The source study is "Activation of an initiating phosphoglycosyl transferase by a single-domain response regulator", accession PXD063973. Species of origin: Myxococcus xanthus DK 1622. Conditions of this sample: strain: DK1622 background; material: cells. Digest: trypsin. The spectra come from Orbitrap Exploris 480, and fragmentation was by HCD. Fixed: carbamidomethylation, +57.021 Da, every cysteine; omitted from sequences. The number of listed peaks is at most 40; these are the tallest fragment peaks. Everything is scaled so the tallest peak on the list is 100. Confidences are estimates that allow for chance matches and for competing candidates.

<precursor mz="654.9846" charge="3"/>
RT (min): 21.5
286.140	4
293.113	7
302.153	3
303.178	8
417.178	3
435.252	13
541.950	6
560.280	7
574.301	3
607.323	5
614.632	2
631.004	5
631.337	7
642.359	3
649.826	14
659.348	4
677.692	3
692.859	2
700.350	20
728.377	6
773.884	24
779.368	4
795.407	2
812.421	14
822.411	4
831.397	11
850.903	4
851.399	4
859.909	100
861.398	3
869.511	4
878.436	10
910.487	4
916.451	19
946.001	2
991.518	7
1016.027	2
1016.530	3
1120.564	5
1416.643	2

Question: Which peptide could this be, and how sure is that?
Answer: MLGDFTGQEDARPLEQR
Probability correct: 99%

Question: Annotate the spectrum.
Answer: 303.178: y2, 642.359: y5, 435.252: y7++, 649.826: y11++, 700.350: y12++, 773.884: y13++, 831.397: y14++, 859.909: y15++, 916.451: y16++, 302.153: b3, 417.178: b4, 850.903: y15-H2O++, 851.399: y15-NH3++, 286.140: LGD internal

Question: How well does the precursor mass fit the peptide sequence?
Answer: With a calculated m/z of 654.9828, the error comes to +2.8 ppm.

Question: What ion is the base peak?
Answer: At m/z 859.909: y15++, corresponding to the last 15 residues (GDFTGQEDARPLEQR), charge 2+.

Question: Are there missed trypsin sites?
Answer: No missed cleavages.

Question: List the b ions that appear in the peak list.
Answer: b3 and b4.